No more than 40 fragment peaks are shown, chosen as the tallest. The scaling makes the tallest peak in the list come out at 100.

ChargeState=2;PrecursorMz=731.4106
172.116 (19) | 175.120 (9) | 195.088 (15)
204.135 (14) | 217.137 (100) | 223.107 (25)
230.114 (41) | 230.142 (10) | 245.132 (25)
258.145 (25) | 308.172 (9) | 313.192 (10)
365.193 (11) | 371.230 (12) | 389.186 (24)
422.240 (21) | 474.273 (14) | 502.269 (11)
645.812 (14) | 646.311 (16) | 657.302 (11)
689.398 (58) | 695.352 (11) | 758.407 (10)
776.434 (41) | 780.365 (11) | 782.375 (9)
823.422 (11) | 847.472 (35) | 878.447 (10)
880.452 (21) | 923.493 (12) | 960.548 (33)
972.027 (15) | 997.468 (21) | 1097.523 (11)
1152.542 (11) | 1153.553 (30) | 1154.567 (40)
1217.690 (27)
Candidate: MISGILASPGIAFGK
Posterior probability: 99%
Mods: none
Formula: C67H112N16O18S
Precursor mass error: +0.4 ppm
Matched intensity: 51%
Cleavages seen: 8 of 14
Observed mass: 1460.807 Da
Fragment ions: y2 at 204.135, a2 at 217.137, b2 at 245.132, internal-ISG at 258.145, internal-ISGI at 371.230, b4 at 389.186, y4 at 422.240, a5 at 474.273, b5 at 502.269, y7 at 689.398, y8 at 776.434, y9 at 847.472, y10 at 960.548, y13 at 1217.690

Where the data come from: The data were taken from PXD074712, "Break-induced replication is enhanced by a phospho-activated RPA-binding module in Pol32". Organisms in this study: Escherichia coli and Saccharomyces cerevisiae. The sample: material: recombinant Trx-Pol32 RBM (aa 248-264) fusion protein expressed in E. coli; treatment: in vitro kinase reaction with TAP-tagged Cka2. Proteolysis: trypsin. MS2 spectra: HCD, acquired on Orbitrap Exploris 480.